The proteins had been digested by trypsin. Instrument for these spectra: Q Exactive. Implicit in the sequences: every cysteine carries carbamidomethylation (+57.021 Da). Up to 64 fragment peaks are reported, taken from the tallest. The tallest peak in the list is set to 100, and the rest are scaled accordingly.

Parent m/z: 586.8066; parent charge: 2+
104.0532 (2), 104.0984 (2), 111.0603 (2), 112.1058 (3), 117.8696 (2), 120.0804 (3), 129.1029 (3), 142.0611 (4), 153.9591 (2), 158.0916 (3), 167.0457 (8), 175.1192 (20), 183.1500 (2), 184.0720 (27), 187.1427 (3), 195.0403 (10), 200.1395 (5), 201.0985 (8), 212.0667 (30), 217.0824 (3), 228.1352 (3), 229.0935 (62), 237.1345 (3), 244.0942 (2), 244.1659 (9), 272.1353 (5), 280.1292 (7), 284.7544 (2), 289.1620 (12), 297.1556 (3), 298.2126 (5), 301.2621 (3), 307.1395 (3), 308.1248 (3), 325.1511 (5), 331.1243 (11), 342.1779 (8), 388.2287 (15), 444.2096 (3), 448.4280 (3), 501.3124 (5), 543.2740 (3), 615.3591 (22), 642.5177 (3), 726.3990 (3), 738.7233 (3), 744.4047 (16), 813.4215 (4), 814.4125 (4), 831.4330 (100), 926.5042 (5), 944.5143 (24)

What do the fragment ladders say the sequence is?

The precursor appears at m/z 586.8066 with charge 2+; its neutral mass is 1171.599 Da.

y series from the C-terminal end, starting value H2O + H+ (19.018):
y1 175.1192: +156.1014 = R
y2 289.1620: +114.0428 = N
y3 388.2287: +99.0667 = V
y4 501.3124: +113.0837 = L/I
y5 615.3591: +114.0467 = N
y6 744.4047: +129.0456 = E
y7 831.4330: +87.0283 = S
y8 944.5143: +113.0813 = L/I
Last y -> MH+ (whole peptide): 228.09 = tentatively D + L/I, or E + V, or M + P, or N + N, order unknown

Reading from the N-terminal end, the b series starts at a proton (1.007):
b2 229.0935: +228.0862 = tentatively M + P, or N + N, order unknown
b3 342.1779: +113.0844 = L/I

What the steps support is (228.0862 Da)LSENLVNR; they leave the rest open. Any L could be I.

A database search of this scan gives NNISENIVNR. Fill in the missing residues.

228.0862: NN, 228.086 by calculation
The whole peptide comes to 1171.595 Da, against 1171.599 measured.

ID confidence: confident
Fragment ions:
158.0916 → y1-NH3
175.1192 → y1
200.1395 → internal-NI-CO
201.0985 → a2
212.0667 → b2-NH3
217.0824 → internal-SE
228.1352 → internal-NI
229.0935 → b2
244.0942 → internal-EN
272.1353 → y2-NH3
289.1620 → y2
325.1511 → b3-NH3
331.1243 → internal-SEN
342.1779 → b3
388.2287 → y3
444.2096 → internal-NISE
501.3124 → y4
615.3591 → y5
744.4047 → y6
813.4215 → y7-H2O
814.4125 → y7-NH3
831.4330 → y7
926.5042 → y8-H2O
944.5143 → y8